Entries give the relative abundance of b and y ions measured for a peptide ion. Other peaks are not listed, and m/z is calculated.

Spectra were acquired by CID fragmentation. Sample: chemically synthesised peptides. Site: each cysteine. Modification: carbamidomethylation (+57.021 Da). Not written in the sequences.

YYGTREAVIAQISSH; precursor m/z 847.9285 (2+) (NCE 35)
243.1088  3 "y2" / 327.1339  1 "b2" / 330.1408  22 "y3"
378.2060  1 "y7++" / 384.1554  1 "b3" / 421.1956  1 "b7++"
443.2249  23 "y4" / 463.2587  1 "y9++" / 485.2031  1 "b4"
527.2719  4 "b9++" / 527.7800  2 "y10++" / 562.7904  4 "b10++"
571.2834  18 "y5" / 626.8196  12 "b11++" / 641.3042  10 "b5"
642.3206  60 "y6" / 656.3544  4 "y12++" / 683.3617  7 "b12++"
684.8651  20 "y13++" / 726.8777  2 "b13++" / 755.4046  34 "y7"
766.3968  7 "y14++" / 770.3468  10 "b6" / 770.3937  10 "b14++"
841.3839  3 "b7" / 854.4730  3 "y8" / 925.5101  4 "y9"
940.4523  56 "b8" / 1053.5364  100 "b9" / 1054.5527  44 "y10"
1124.5735  82 "b10" / 1210.6538  2 "y11" / 1252.6321  58 "b11"
1311.7015  1 "y12" / 1365.7162  76 "b12" / 1368.7230  5 "y13"
1452.7482  39 "b13" / 1531.7864  1 "y14" / 1539.7802  87 "b14"

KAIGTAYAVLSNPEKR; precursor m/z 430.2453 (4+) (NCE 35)
144.7570  1 "y3+++" / 152.1106  1 "y2++" / 157.1153  2 "b3++"
175.1190  8 "y1" / 177.1079  1 "y4+++" / 200.1394  1 "b2"
215.1223  2 "y5+++" / 236.1499  1 "b5++" / 244.1329  1 "y6+++"
265.1583  4 "y4++" / 271.6685  3 "b6++" / 281.8276  3 "y7+++"
303.2139  4 "y2" / 313.2234  4 "b3" / 314.8504  36 "y8+++"
322.1797  11 "y5++" / 338.5294  43 "y9+++" / 353.2001  18 "b7++"
365.6957  39 "y6++" / 370.2449  3 "b4" / 388.7187  29 "b8++"
392.8839  57 "y10+++" / 416.5629  20 "y11+++" / 422.2378  95 "y7++"
432.2565  1 "y3" / 438.2529  14 "b9++" / 450.2455  2 "y12+++"
469.2527  3 "y13+++" / 471.7720  100 "y8++" / 494.7949  18 "b10++"
507.2906  69 "y9++" / 515.2875  6 "b15+++" / 529.3093  5 "y4"
538.3110  17 "b11++" / 542.3297  28 "b6" / 588.8222  34 "y10++"
595.3324  3 "b12++" / 624.3408  3 "y11++" / 643.3522  4 "y5"
703.3754  2 "y13++" / 705.3930  16 "b7" / 708.3801  1 "b14++"
730.3842  2 "y6" / 772.4276  1 "b15++" / 776.4301  15 "b8"
795.4359  1 "y15++" / 843.4683  1 "y7" / 875.4985  4 "b9"
988.5826  1 "b10"

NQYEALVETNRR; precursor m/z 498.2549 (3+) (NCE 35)
166.1137  1 "y2++" / 175.1190  1 "y1" / 223.1351  1 "y3++"
243.1088  13 "b2" / 273.6590  1 "y4++" / 331.2201  1 "y2"
338.1803  5 "y5++" / 387.7145  8 "y6++" / 406.1721  3 "b3"
444.2565  6 "y7++" / 445.2630  1 "y3" / 479.7751  28 "y8++"
535.2147  7 "b4" / 544.2964  20 "y9++" / 546.3107  1 "y4"
606.2518  1 "b5" / 625.8280  100 "y10++" / 659.8229  1 "b11++"
675.3533  1 "y5" / 689.8573  5 "y11++" / 719.3359  1 "b6"
774.4217  1 "y6" / 818.4043  1 "b7" / 947.4469  1 "b8"

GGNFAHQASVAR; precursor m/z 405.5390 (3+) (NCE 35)
115.0502  1 "b2" / 173.1159  1 "y3++" / 175.1190  1 "y1"
216.6319  2 "y4++" / 229.0931  5 "b3" / 246.1561  6 "y2"
252.1505  1 "y5++" / 292.6324  1 "b6++" / 316.1797  2 "y6++"
345.2245  10 "y3" / 356.6617  6 "b7++" / 376.1616  17 "b4"
384.7092  18 "y7++" / 392.1803  4 "b8++" / 420.2278  100 "y8++"
432.2565  19 "y4" / 435.6963  5 "b9++" / 447.1987  2 "b5"
485.2305  8 "b10++" / 493.7620  55 "y9++" / 503.2936  3 "y5"
520.7490  1 "b11++" / 550.7834  33 "y10++" / 579.2941  1 "y11++"
631.3522  2 "y6" / 712.3162  1 "b7" / 768.4111  1 "y7"
783.3533  1 "b8" / 839.4482  1 "y8" / 870.3853  1 "b9"

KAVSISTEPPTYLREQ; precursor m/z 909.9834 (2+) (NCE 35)
276.1190  1 "y2" / 299.2078  1 "b3" / 386.2398  1 "b4"
432.2201  2 "y3" / 457.2531  1 "b9++" / 499.3239  6 "b5"
502.2640  1 "y8++" / 545.3042  3 "y4" / 556.3033  1 "b11++"
586.3559  2 "b6" / 617.3091  1 "y10++" / 637.8350  1 "b12++"
660.8251  1 "y11++" / 687.4036  3 "b7" / 694.3770  1 "b13++"
708.3675  3 "y5" / 717.3672  1 "y12++" / 772.4276  4 "b14++"
809.4152  3 "y6" / 810.4174  1 "y14++" / 816.4462  41 "b8"
836.9489  16 "b15++" / 845.9360  3 "y15++" / 913.4989  1 "b9"
1003.5208  100 "y8" / 1010.5517  1 "b10" / 1111.5994  1 "b11"
1132.5634  10 "y9" / 1233.6110  9 "y10" / 1274.6627  2 "b12"
1320.6431  22 "y11" / 1387.7467  2 "b13" / 1433.7271  3 "y12"
1520.7592  5 "y13" / 1543.8479  1 "b14" / 1619.8275  1 "y14"
1672.8905  1 "b15" / 1690.8646  2 "y15"

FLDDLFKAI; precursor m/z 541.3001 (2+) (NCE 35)
203.1390  13 "y2" / 261.1598  27 "b2" / 296.1969  1 "y5++"
331.2340  17 "y3" / 353.7103  1 "y6++" / 376.1867  14 "b3"
411.2238  1 "y7++" / 440.2342  2 "b7++" / 467.7658  1 "y8++"
475.7527  15 "b8++" / 478.3024  33 "y4" / 491.2137  15 "b4"
591.3865  11 "y5" / 604.2977  17 "b5" / 706.4134  16 "y6"
751.3661  20 "b6" / 821.4404  100 "y7" / 879.4611  26 "b7"
934.5244  4 "y8" / 950.4982  41 "b8"

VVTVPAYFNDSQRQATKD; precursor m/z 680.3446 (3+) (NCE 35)
199.1441  1 "b2" / 300.1918  1 "b3" / 363.1874  1 "y3"
399.2602  2 "b4" / 423.7250  1 "y7++" / 434.2245  1 "y4"
467.2411  1 "y8++" / 496.3130  1 "b5" / 524.7545  1 "y9++"
567.3501  1 "b6" / 581.7760  1 "y10++" / 655.3102  1 "y11++"
718.3842  1 "y6" / 730.4134  1 "b7" / 736.8419  1 "y12++"
739.3754  1 "b13++" / 772.3604  1 "y13++" / 803.4046  1 "b14++"
820.8868  83 "y14++" / 838.9232  1 "b15++" / 846.4428  1 "y7"
870.4210  7 "y15++" / 877.4818  1 "b8" / 889.4470  1 "b16++"
920.9448  100 "y16++" / 933.4749  1 "y8" / 953.4945  1 "b17++"
970.4791  2 "y17++" / 991.5247  1 "b9" / 1193.5837  1 "b11"

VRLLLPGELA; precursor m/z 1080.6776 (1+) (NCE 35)
369.2609  9 "b3" / 389.2031  1 "y4" / 482.3449  12 "b4"
486.2558  44 "y5" / 595.4290  29 "b5" / 599.3399  8 "y6"
692.4818  2 "b6" / 712.4240  1 "y7" / 749.5032  11 "b7"
878.5458  100 "b8" / 981.6091  2 "y9" / 991.6299  22 "b9"

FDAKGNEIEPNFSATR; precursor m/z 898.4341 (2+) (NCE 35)
263.1026  1 "b2" / 276.1666  1 "y2" / 334.1397  1 "b3"
347.2037  1 "y3" / 434.2358  4 "y4" / 438.2165  1 "b8++"
461.2249  1 "y8++" / 462.2347  2 "b4" / 502.7378  1 "b9++"
519.2562  4 "b5" / 551.2642  1 "b10++" / 581.3042  4 "y5"
582.2882  1 "y10++" / 608.2856  1 "b11++" / 633.2991  4 "b6"
639.3097  1 "y11++" / 681.8199  1 "b12++" / 695.3471  3 "y6"
725.3359  3 "b13++" / 731.8679  19 "y13++" / 760.8544  1 "b14++"
762.3417  8 "b7" / 767.3864  100 "y14++" / 792.3999  81 "y7"
824.8999  4 "y15++" / 875.4258  11 "b8" / 921.4424  30 "y8"
1004.4683  23 "b9" / 1034.5265  27 "y9" / 1101.5211  3 "b10"
1163.5691  10 "y10" / 1215.5641  3 "b11" / 1277.6121  7 "y11"
1334.6335  43 "y12" / 1362.6324  4 "b12" / 1449.6644  1 "b13"
1462.7285  1 "y13" / 1520.7015  2 "b14" / 1533.7656  1 "y14"
1621.7493  1 "b15" / 1648.7925  1 "y15"

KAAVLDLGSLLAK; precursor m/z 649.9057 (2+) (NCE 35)
200.1394  4 "b2" / 218.1499  8 "y2" / 271.1765  5 "b3"
299.6816  3 "b6++" / 331.2340  6 "y3" / 356.2236  1 "b7++"
370.2449  22 "b4" / 428.2504  1 "b9++" / 444.3181  4 "y4"
465.2870  3 "y9++" / 483.3289  24 "b5" / 514.8212  2 "y10++"
531.3501  9 "y5" / 541.3344  2 "b11++" / 588.3715  37 "y6"
598.3559  35 "b6" / 701.4556  59 "y7" / 711.4399  14 "b7"
768.4614  5 "b8" / 816.4825  63 "y8" / 855.4935  6 "b9"
929.5666  100 "y9" / 968.5775  18 "b10" / 1028.6350  30 "y10"
1081.6616  26 "b11" / 1099.6721  45 "y11" / 1152.6987  20 "b12"
1170.7092  61 "y12"

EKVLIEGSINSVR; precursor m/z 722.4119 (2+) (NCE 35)
258.1448  9 "b2" / 274.1874  1 "y2" / 338.1928  1 "y6++"
357.2133  17 "b3" / 361.2194  4 "y3" / 385.2263  1 "b7++"
431.2249  1 "y8++" / 470.2973  14 "b4" / 475.2623  8 "y4"
485.2844  1 "b9++" / 487.7669  1 "y9++" / 583.3813  15 "b5"
588.3464  9 "y5" / 635.3561  1 "b12++" / 657.8906  11 "y12++"
675.3784  12 "y6" / 712.4240  30 "b6" / 732.3999  53 "y7"
769.4454  5 "b7" / 856.4775  3 "b8" / 861.4424  100 "y8"
969.5615  4 "b9" / 974.5266  54 "y9" / 1083.6045  3 "b10"
1087.6106  53 "y10" / 1170.6365  2 "b11" / 1186.6790  32 "y11"
1269.7048  5 "b12"

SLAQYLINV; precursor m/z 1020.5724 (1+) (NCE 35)
345.2133  2 "y3" / 400.2191  2 "b4" / 458.2973  2 "y4"
563.2824  11 "b5" / 621.3607  8 "y5" / 676.3665  48 "b6"
749.4192  7 "y6" / 789.4505  100 "b7" / 820.4564  7 "y7"
903.4935  36 "b8" / 933.5404  1 "y8"

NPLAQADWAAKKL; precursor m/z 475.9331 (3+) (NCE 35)
212.1030  9 "b2" / 230.1681  1 "y4++" / 260.1969  2 "y2"
265.6867  3 "y5++" / 325.1870  14 "b3" / 358.7263  29 "y6++"
388.2918  2 "y3" / 396.2242  6 "b4" / 416.2398  5 "y7++"
451.7584  40 "y8++" / 459.3289  24 "y4" / 515.7877  32 "y9++"
524.2827  2 "b5" / 530.3661  4 "y5" / 551.3062  100 "y10++"
583.8013  1 "b11++" / 595.3198  1 "b6" / 607.8482  58 "y11++"
647.8488  9 "b12++" / 656.3746  63 "y12++" / 710.3468  9 "b7"
716.4454  5 "y6" / 831.4723  1 "y7" / 896.4261  1 "b8"
902.5094  1 "y8" / 967.4632  1 "b9" / 1030.5680  1 "y9"
1038.5004  1 "b10" / 1101.6051  1 "y10" / 1166.5953  1 "b11"

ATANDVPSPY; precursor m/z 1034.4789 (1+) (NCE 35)
358.1721  1 "b4" / 366.1660  2 "y3" / 463.2187  100 "y4"
473.1991  1 "b5" / 562.2871  6 "y5" / 572.2675  34 "b6"
669.3203  2 "b7" / 677.3141  2 "y6" / 756.3522  17 "b8"
791.3570  2 "y7" / 853.4050  2 "b9" / 862.3941  4 "y8"
963.4418  1 "y9"